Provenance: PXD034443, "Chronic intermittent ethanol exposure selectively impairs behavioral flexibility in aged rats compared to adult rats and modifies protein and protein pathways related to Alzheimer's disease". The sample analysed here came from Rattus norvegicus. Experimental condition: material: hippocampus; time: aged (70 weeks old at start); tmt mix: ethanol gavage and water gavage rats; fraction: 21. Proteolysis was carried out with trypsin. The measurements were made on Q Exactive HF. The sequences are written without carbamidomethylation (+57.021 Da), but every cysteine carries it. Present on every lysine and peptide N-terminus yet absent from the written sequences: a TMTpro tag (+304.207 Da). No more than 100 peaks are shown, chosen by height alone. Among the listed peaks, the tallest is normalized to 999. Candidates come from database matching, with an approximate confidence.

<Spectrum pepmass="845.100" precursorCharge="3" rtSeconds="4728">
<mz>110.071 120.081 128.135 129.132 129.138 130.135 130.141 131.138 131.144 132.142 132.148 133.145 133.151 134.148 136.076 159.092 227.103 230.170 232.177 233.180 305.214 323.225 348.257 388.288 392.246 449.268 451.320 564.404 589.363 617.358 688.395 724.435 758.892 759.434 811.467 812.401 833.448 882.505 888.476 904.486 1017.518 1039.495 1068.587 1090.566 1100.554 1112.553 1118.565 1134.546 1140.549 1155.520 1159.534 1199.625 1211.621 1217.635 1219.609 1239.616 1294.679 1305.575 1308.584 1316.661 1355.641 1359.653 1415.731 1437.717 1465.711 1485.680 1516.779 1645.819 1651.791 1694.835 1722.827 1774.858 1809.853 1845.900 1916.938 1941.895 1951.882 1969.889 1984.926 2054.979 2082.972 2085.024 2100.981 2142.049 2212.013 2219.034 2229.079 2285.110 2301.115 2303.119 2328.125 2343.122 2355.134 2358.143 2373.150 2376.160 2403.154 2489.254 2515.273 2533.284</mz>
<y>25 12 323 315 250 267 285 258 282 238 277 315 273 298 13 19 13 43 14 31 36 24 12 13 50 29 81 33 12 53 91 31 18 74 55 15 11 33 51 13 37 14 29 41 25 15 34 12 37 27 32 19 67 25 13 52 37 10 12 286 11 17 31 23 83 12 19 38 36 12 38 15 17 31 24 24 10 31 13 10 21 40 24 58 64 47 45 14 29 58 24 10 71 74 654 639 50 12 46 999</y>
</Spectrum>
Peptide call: SGPAAAEETVPEWASCLK, carrying a sodium ion in place of a proton (+21.982 Da) at an undetermined site
Confidence: 0.90
Runners-up: n/a
Identified fragments:
mz,ion
2533.284,precursor
128.135,reporter
129.132,reporter
133.145,reporter
134.148,reporter
1316.661,y8
130.141,reporter
131.144,reporter
132.148,reporter
133.151,reporter
130.135,reporter
131.138,reporter
129.138,reporter
132.142,reporter
688.395,b5
1465.711,b12
451.320,y1
759.434,b6
2142.049,y17
811.467,y4
617.358,b4
888.476,b7
392.246,b1
1090.566,a9
2085.024,y16
1722.827,b14
1645.819,y11
1017.518,b8
1651.791,b13
305.214,cleaved tag
1118.565,b9
564.404,y2
882.505,y5
1969.889,b16
1845.900,y13
724.435,y3
1415.731,y9
449.268,b2
1068.587,y6
1217.635,b10
1100.554,b9-H2O
1916.938,y14
1941.895,a16
1437.717,a12
2082.972,b17
1516.779,y10
1199.625,b10-H2O
159.092,W immonium
758.892,y10 2+
1809.853,b15
1774.858,y12
1219.609,y7
1694.835,a14
589.363,a4
2054.979,a17
1951.882,b16-H2O